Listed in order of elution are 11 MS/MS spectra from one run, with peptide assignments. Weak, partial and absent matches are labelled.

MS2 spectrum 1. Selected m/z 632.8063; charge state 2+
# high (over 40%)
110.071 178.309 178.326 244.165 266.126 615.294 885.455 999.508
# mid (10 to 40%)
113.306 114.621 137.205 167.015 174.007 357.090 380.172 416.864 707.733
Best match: HQNPWTEQPK
Chance of being right: 0.70
Peaks accounted for:
m/z 110.071: imm H
m/z 244.165: y2
m/z 266.126: b2
m/z 380.172: b3
m/z 885.455: y7
m/z 999.508: y8

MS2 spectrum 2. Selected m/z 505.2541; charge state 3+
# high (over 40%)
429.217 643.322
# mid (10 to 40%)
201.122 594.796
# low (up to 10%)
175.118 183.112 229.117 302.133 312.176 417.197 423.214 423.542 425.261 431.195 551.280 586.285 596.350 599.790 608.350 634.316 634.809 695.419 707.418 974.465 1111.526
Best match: DLPSNRENYIHR
Chance of being right: 0.99
Molecular formula: C64H100N22O21 | Precursor mass error: -1.9 ppm | Termini: one end was not made by the enzyme
Peaks accounted for:
m/z 175.118: y1
m/z 201.122: a2
m/z 229.117: b2
m/z 312.176: y2
m/z 425.261: y3
m/z 429.217: y10³⁺
m/z 551.280: y8²⁺
m/z 586.285: y9-NH3²⁺
m/z 594.796: y9²⁺
m/z 634.316: y10-H2O²⁺
m/z 634.809: y10-NH3²⁺
m/z 643.322: y10²⁺

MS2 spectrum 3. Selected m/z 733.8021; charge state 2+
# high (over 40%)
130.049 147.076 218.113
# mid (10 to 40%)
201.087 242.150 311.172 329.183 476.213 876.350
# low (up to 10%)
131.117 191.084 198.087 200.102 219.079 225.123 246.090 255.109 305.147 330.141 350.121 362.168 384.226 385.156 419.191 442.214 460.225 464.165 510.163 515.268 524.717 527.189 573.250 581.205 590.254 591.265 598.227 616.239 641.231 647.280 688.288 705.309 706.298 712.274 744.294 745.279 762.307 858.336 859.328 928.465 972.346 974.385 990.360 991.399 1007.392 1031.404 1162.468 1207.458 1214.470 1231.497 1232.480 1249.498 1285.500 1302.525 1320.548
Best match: LQSMMNN[Deamidated]GNGGGSAQ
Chance of being right: 0.98
Molecular formula: C55H91N19O24S2 | Precursor mass error: -2.0 ppm
Peaks accounted for:
m/z 130.049: y1-NH3
m/z 147.076: y1
m/z 191.084: int. SM-CO
m/z 200.102: y2-H2O
m/z 201.087: y2-NH3
m/z 218.113: y2
m/z 219.079: int. SM
m/z 225.123: b2-NH3
m/z 242.150: b2
m/z 246.090: int. MN
m/z 305.147: y3
m/z 311.172: b3-H2O
m/z 329.183: b3
m/z 350.121: int. SMM
m/z 362.168: y4
m/z 419.191: y5
m/z 442.214: b4-H2O
m/z 460.225: b4
m/z 464.165: int. SMMN
m/z 476.213: y6
m/z 573.250: b5-H2O
m/z 590.254: y7
m/z 591.265: b5
m/z 647.280: y8
m/z 688.288: b6-NH3
m/z 705.309: b6
m/z 744.294: y9-H2O
m/z 745.279: y9-NH3
m/z 762.307: y9
m/z 858.336: y10-H2O
m/z 876.350: y10
m/z 974.385: b9-NH3
m/z 990.360: y11-NH3
m/z 991.399: b9
m/z 1007.392: y11
m/z 1031.404: b10-NH3
m/z 1162.468: b12
m/z 1207.458: y13-H2O
m/z 1231.497: b13-H2O
m/z 1232.480: b13-NH3
m/z 1249.498: b13
m/z 1302.525: b14-H2O
m/z 1320.548: b14

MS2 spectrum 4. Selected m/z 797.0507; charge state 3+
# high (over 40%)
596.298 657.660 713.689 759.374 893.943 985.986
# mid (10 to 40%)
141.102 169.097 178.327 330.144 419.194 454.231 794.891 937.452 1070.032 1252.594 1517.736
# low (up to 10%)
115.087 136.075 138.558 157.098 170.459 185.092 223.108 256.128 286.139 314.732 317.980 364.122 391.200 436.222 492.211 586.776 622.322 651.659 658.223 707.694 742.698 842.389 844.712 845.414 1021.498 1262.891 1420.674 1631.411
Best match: YSPAPSPTAPPAPHSQDQVDAQK
Chance of being right: 0.90
Molecular formula: C104H157N29O36 | Precursor mass error: -1.8 ppm | Termini: one end was not made by the enzyme
Peaks accounted for:
m/z 136.075: imm Y
m/z 141.102: int. PA-CO
m/z 157.098: int. SP-CO
m/z 169.097: int. PA
m/z 185.092: int. SP
m/z 223.108: a2
m/z 256.128: int. SPA
m/z 286.139: int. SPT
m/z 330.144: b3-H2O
m/z 391.200: a4
m/z 419.194: b4
m/z 454.231: int. PSPTA
m/z 713.689: y21³⁺
m/z 742.698: y22³⁺
m/z 759.374: y14²⁺
m/z 794.891: y15²⁺
m/z 842.389: b17-H2O²⁺
m/z 845.414: y16²⁺
m/z 893.943: y17²⁺
m/z 937.452: y18²⁺
m/z 985.986: y19²⁺
m/z 1021.498: y20²⁺
m/z 1070.032: y21²⁺
m/z 1252.594: y11
m/z 1420.674: y13
m/z 1517.736: y14

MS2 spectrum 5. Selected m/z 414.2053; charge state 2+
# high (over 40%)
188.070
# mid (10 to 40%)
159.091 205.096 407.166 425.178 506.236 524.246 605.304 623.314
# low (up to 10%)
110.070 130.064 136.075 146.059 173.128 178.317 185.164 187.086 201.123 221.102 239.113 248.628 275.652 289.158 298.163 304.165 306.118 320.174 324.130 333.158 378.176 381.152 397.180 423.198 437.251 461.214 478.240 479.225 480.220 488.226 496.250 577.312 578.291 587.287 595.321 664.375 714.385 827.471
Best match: GEHTVVW
Chance of being right: 0.95
Molecular formula: C38H54N10O11 | Precursor mass error: -1.6 ppm | Termini: one end was not made by the enzyme
Peaks accounted for:
m/z 110.070: imm H
m/z 159.091: imm W
m/z 173.128: int. TV-CO
m/z 187.086: y1-H2O
m/z 201.123: int. TV
m/z 205.096: y1
m/z 221.102: int. HT-H2O
m/z 239.113: int. HT
m/z 304.165: y2
m/z 306.118: b3-H2O
m/z 324.130: b3
m/z 397.180: a4
m/z 407.166: b4-H2O
m/z 425.178: b4
m/z 437.251: int. HTVV
m/z 496.250: a5
m/z 506.236: b5-H2O
m/z 524.246: b5
m/z 595.321: a6
m/z 605.304: b6-H2O
m/z 623.314: b6

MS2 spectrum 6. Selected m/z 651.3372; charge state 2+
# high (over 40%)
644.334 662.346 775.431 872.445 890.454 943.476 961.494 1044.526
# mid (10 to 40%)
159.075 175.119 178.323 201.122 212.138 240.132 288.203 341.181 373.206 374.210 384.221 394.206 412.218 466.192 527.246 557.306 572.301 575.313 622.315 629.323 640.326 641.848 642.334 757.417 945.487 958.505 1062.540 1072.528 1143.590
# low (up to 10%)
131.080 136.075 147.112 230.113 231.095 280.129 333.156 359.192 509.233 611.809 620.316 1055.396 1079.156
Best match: GTVT[Dehydrated]ADISGTELR
Chance of being right: 0.45
Other contenders: GTVTAD[Dehydrated]ISGTELR, probability 0.35
The doubt is over which residue is modified.
Peaks accounted for for the leading candidate:
m/z 131.080: a2
m/z 159.075: b2
m/z 175.119: y1
m/z 201.122: int. TV
m/z 231.095: int. TE
m/z 240.132: b3-H2O
m/z 288.203: y2
m/z 341.181: b4
m/z 359.192: int. ISGT
m/z 384.221: a5
m/z 394.206: b5-H2O
m/z 412.218: b5
m/z 509.233: b6-H2O
m/z 527.246: b6
m/z 557.306: y5-H2O
m/z 572.301: y11²⁺
m/z 575.313: y5
m/z 622.315: b7-H2O
m/z 640.326: b7
m/z 642.334: precursor-H2O²⁺
m/z 644.334: y6-H2O
m/z 662.346: y6
m/z 757.417: y7-H2O
m/z 775.431: y7
m/z 872.445: y8-H2O
m/z 890.454: y8
m/z 943.476: y9-H2O
m/z 961.494: y9
m/z 1044.526: y10
m/z 1143.590: y11

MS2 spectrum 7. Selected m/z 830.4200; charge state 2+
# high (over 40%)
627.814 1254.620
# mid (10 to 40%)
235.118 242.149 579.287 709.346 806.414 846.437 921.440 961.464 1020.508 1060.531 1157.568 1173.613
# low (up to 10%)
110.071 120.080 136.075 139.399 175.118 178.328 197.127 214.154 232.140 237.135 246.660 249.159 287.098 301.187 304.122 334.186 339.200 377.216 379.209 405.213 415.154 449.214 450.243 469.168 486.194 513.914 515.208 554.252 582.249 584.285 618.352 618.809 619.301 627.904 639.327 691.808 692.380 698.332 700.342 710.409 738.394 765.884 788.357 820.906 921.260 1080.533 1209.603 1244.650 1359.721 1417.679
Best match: GAIYPHVDNLEAFGR isolated at M+1
Chance of being right: 0.99
Molecular formula: C75H111N21O22
Peaks accounted for:
m/z 110.071: imm H
m/z 120.080: imm F
m/z 136.075: imm Y
m/z 175.118: y1
m/z 214.154: a3
m/z 232.140: y2
m/z 235.118: int. PH
m/z 237.135: int. HV
m/z 242.149: b3
m/z 334.186: int. PHV
m/z 377.216: a4
m/z 379.209: y3
m/z 405.213: b4
m/z 449.214: int. PHVD
m/z 450.243: y4
m/z 579.287: y5
m/z 618.809: y11-H2O²⁺
m/z 619.301: y11-NH3²⁺
m/z 627.814: y11²⁺
m/z 639.327: b6
m/z 700.342: y12-H2O²⁺
m/z 709.346: y12²⁺
m/z 738.394: b7
m/z 765.884: y13²⁺
m/z 806.414: y7
m/z 820.906: precursor-H2O²⁺
m/z 921.440: y8
m/z 1020.508: y9
m/z 1157.568: y10
m/z 1254.620: y11
m/z 1417.679: y12

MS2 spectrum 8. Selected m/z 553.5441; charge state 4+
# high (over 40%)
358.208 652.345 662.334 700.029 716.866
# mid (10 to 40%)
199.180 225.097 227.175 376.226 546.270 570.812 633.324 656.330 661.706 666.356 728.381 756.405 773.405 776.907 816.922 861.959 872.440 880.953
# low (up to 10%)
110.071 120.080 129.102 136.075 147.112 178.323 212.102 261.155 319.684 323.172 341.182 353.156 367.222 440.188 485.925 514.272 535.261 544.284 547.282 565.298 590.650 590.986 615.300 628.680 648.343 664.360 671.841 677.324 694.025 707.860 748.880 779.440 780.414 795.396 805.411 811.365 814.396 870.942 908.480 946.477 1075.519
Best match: LLSHQSLEYLRDPLGMPNK
Chance of being right: 0.99
Molecular formula: C98H159N27O29S | Precursor mass error: -2.0 ppm | Termini: one end was not made by the enzyme
Peaks accounted for:
m/z 110.071: imm H
m/z 129.102: y1-H2O
m/z 136.075: imm Y
m/z 147.112: y1
m/z 199.180: a2
m/z 212.102: int. PN
m/z 225.097: int. SH
m/z 227.175: b2
m/z 261.155: y2
m/z 341.182: y3-NH3
m/z 353.156: int. SHQ
m/z 358.208: y3
m/z 440.188: int. SHQS
m/z 485.925: b12³⁺
m/z 514.272: y9²⁺
m/z 546.270: y5
m/z 570.812: y10²⁺
m/z 633.324: y16³⁺
m/z 648.343: b6-H2O
m/z 652.345: y11²⁺
m/z 662.334: y17³⁺
m/z 666.356: b6
m/z 700.029: y18³⁺
m/z 707.860: y12-H2O²⁺
m/z 716.866: y12²⁺
m/z 728.381: b12²⁺
m/z 756.405: y7
m/z 773.405: y13²⁺
m/z 776.907: b13²⁺
m/z 779.440: b7
m/z 816.922: y14²⁺
m/z 861.959: b15²⁺
m/z 872.440: y15-NH3²⁺
m/z 880.953: y15²⁺
m/z 908.480: b8

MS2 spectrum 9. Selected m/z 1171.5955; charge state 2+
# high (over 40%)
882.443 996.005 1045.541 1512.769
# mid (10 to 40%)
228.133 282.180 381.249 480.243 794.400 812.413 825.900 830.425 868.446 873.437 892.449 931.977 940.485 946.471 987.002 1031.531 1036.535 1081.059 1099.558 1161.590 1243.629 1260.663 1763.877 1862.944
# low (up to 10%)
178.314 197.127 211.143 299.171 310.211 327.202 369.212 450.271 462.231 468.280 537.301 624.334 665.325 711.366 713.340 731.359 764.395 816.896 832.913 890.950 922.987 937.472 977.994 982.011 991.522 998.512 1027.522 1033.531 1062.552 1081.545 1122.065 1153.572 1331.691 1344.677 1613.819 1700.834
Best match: VPLASSSSTPATPSHETLVQVAY
Chance of being right: 0.99
Molecular formula: C103H164N26O36 | Precursor mass error: -1.6 ppm | Termini: one end was not made by the enzyme
Peaks accounted for:
m/z 197.127: b2
m/z 211.143: int. PL
m/z 228.133: int. VQ
m/z 282.180: int. PLA
m/z 299.171: int. QVA
m/z 310.211: b3
m/z 327.202: int. VQV
m/z 369.212: int. PLAS
m/z 381.249: b4
m/z 450.271: b5-H2O
m/z 462.231: y4-H2O
m/z 468.280: b5
m/z 480.243: y4
m/z 537.301: b6-H2O
m/z 624.334: b7-H2O
m/z 665.325: int. PSHETL
m/z 711.366: b8-H2O
m/z 812.413: b9-H2O
m/z 816.896: b17-H2O²⁺
m/z 825.900: b17²⁺
m/z 830.425: b9
m/z 873.437: b18-H2O²⁺
m/z 882.443: b18²⁺
m/z 931.977: b19²⁺
m/z 987.002: b20-H2O²⁺
m/z 996.005: b20²⁺
m/z 998.512: b11
m/z 1036.535: b21-H2O²⁺
m/z 1045.541: b21²⁺
m/z 1081.059: b22²⁺
m/z 1081.545: b12-H2O
m/z 1099.558: b12
m/z 1122.065: y22²⁺
m/z 1243.629: y11
m/z 1344.677: y12
m/z 1512.769: y14
m/z 1613.819: y15
m/z 1700.834: y16
m/z 1763.877: b18
m/z 1862.944: b19

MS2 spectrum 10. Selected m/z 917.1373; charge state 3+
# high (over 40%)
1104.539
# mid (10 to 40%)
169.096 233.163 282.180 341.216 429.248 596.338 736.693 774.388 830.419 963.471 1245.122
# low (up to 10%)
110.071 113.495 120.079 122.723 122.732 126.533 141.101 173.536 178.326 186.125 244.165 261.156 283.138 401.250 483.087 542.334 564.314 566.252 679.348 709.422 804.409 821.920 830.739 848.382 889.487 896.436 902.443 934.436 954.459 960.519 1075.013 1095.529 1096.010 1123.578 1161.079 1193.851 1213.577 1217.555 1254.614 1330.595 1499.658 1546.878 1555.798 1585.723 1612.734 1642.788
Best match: FIPALPGQPADSSLTMYGGHIPSAPPK
Chance of being right: 0.99
Molecular formula: C126H193N31O36S | Precursor mass error: -1.6 ppm | Termini: one end was not made by the enzyme
Peaks accounted for:
m/z 110.071: imm H
m/z 120.079: imm F
m/z 141.101: int. PA-CO
m/z 169.096: int. PA
m/z 233.163: a2
m/z 244.165: y2
m/z 261.156: b2
m/z 282.180: int. IPA
m/z 283.138: int. PGQ
m/z 341.216: y3
m/z 401.250: a4
m/z 429.248: b4
m/z 542.334: b5
m/z 564.314: int. PALPGQ
m/z 566.252: int. PGQPAD
m/z 596.338: y6
m/z 709.422: y7
m/z 821.920: y16²⁺
m/z 830.419: y25³⁺
m/z 954.459: y19-H2O²⁺
m/z 960.519: y10
m/z 963.471: y19²⁺
m/z 1095.529: y22-H2O²⁺
m/z 1096.010: y22-NH3²⁺
m/z 1104.539: y22²⁺
m/z 1123.578: y11
m/z 1161.079: y23²⁺
m/z 1245.122: y25²⁺
m/z 1254.614: y12
m/z 1555.798: y15

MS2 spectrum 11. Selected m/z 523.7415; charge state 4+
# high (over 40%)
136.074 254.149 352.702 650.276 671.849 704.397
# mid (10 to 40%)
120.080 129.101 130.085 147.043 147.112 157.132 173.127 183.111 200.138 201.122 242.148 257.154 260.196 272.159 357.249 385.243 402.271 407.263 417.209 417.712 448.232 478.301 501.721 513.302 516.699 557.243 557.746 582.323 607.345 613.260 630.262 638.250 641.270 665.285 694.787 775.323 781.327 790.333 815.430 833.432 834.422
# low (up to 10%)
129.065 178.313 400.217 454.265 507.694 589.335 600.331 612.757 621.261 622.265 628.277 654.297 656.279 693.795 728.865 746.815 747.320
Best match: ISALQSYSELNEPEAFLK, carrying an iron(III) ion in place of three protons (+52.911 Da) at an undetermined site
Chance of being right: 0.90
Peaks accounted for:
m/z 120.080: imm F
m/z 129.101: y1-H2O
m/z 130.085: y1-NH3
m/z 136.074: imm Y
m/z 147.112: y1
m/z 173.127: a2
m/z 183.111: b2-H2O
m/z 201.122: b2
m/z 242.148: int. LQ
m/z 254.149: b3-H2O
m/z 260.196: y2
m/z 272.159: b3
m/z 352.702: y6²⁺
m/z 357.249: a4
m/z 385.243: b4
m/z 400.217: int. SALQ
m/z 407.263: y3
m/z 478.301: y4
m/z 513.302: b5
m/z 582.323: b6-H2O
m/z 589.335: y5-H2O
m/z 600.331: b6
m/z 607.345: y5
m/z 612.757: y10-H2O²⁺
m/z 613.260: y10-NH3²⁺
m/z 656.279: y11-H2O²⁺
m/z 665.285: y11²⁺
m/z 704.397: y6
m/z 746.815: y12²⁺
m/z 747.320: y12²⁺ M+1
m/z 781.327: y13-H2O²⁺
m/z 790.333: y13²⁺
m/z 815.430: y7-H2O
m/z 833.432: y7

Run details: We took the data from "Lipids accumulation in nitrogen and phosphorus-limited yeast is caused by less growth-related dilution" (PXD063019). Organisms in this study: Yarrowia lipolytica and Rhodotorula toruloides. Conditions of this sample: strain: IFO0880; material: cells; method: label-free data-dependent acquisition, Orbitrap Fusion Lumos. Cleaved with trypsin. MS/MS fragmentation: HCD.